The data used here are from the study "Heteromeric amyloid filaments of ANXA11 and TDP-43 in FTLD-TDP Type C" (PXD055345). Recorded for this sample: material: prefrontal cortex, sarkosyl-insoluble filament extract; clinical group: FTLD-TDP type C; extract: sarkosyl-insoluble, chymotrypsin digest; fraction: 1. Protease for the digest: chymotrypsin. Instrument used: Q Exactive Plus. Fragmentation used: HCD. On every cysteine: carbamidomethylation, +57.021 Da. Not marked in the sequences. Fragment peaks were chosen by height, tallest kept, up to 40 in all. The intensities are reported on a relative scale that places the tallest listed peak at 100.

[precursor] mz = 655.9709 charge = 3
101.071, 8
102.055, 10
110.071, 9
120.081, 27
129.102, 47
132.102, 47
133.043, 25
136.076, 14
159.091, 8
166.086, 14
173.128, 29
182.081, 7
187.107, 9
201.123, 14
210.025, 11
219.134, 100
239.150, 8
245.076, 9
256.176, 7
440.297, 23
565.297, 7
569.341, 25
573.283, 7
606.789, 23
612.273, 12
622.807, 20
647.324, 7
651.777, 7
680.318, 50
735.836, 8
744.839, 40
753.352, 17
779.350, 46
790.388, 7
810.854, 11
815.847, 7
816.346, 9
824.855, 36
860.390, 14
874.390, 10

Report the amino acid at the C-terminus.
L/I = leucine or isoleucine.

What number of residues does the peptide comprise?
Residue count: 17.

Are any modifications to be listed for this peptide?
The answer is no.

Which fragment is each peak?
{"219.134": "y2", "680.318": "b12++", "132.102": "y1", "744.839": "b13++", "824.855": "b14++", "120.081": "b2-NH3++", "133.043": "C(cam) immonium", "569.341": "b5", "440.297": "b4", "622.807": "b11++", "201.123": "y2-H2O", "102.055": "E immonium", "874.390": "b15++", "245.076": "internal DE", "187.107": "internal VS", "816.346": "b14-NH3++", "735.836": "b13-H2O++", "101.071": "Q immonium", "239.150": "b2-NH3", "565.297": "b10++", "256.176": "b2", "815.847": "b14-H2O++"}

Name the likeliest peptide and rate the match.
VRAIEKGCSQDDECVSL, probability 0.99

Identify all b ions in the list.
b2, b4, b5, b10, b11, b12, b13, b14 and b15.